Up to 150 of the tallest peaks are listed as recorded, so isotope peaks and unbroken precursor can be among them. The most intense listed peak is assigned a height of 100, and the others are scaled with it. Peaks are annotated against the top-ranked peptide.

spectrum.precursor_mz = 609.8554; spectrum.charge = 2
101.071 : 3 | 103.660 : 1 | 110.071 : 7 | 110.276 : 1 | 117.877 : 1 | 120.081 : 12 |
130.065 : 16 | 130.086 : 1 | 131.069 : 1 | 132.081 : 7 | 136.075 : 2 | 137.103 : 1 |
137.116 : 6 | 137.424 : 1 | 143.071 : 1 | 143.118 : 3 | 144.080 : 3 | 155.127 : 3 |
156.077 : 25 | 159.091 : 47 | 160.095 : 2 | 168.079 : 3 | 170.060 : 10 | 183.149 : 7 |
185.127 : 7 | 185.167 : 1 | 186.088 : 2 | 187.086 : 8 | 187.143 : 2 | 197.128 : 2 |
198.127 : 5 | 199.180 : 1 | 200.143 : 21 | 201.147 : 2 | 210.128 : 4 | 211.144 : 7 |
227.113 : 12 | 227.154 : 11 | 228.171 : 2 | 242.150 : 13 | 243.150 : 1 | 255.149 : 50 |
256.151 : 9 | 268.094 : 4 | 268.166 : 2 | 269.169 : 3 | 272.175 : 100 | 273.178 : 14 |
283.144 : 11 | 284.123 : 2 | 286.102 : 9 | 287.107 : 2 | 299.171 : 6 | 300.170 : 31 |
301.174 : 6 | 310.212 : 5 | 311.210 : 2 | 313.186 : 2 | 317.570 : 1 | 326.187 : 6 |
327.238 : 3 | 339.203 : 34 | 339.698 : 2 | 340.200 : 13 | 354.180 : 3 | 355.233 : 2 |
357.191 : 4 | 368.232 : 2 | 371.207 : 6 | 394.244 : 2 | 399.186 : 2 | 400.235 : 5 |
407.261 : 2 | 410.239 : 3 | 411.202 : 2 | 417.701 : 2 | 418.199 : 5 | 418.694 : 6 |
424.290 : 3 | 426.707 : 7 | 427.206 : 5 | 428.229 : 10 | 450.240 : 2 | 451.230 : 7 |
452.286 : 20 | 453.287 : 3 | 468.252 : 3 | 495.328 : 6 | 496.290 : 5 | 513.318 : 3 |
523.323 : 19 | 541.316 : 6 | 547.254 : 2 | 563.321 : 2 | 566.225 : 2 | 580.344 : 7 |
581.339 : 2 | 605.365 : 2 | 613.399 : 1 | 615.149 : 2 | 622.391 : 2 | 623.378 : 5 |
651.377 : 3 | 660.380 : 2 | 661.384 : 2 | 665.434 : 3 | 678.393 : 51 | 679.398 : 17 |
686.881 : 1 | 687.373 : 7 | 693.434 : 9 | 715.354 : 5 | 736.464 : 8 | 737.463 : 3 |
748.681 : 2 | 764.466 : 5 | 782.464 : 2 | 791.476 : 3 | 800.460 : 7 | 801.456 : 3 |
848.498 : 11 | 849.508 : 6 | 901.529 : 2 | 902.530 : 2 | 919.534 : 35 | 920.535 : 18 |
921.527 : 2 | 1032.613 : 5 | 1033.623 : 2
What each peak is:
y1 156.077
y2 227.113
y3 340.200
y4 468.252
y5 581.339
y6 678.393
y6++ 339.698
y7 791.476
y8 848.498
y9 919.534
y10 1032.613
b2 300.170
b3 371.207
b4 428.229
b5 541.316
y4-NH3 451.230
a2 272.175
a4 400.235
a5 513.318
internal LP-CO 183.149
internal LA 185.127
internal LP 211.144
internal LQ 242.150
internal GLP 268.166
internal QLA 313.186
internal PLQ 339.203
internal LQL 355.233
internal LPLQ 452.286
internal PLQLA 523.323
imm(Q) 101.071
imm(H) 110.071
imm(W) 159.091
imm(W) isotope 160.095
a2 isotope 273.178
b2 isotope 301.174
internal LPLQ isotope 453.287
y6 isotope 679.398
y8 isotope 849.508
y9 isotope 920.535
y10 isotope 1033.623
Ranked matches:
1. WLAGLPLQLAH (0.99)
Modifications: none; Chemical formula: C59H91N15O13; Intensity explained: 59%; Backbone bonds with an ion: 10 of 10; From protein: Testis-expressed protein 10 (TEX10, Q9NXF1); Organism: Homo sapiens; Order taken from the database: none

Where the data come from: Sample source (organism): Homo sapiens. Conditions of this sample: material: formalin-fixed paraffin-embedded tumor tissue; clinical group: diffuse large B-cell lymphoma; mixed: patient tumor and super-SILAC cell line standard; extract: tryptic peptides, strong anion exchange fractionation. For these spectra the fragmentation method was HCD.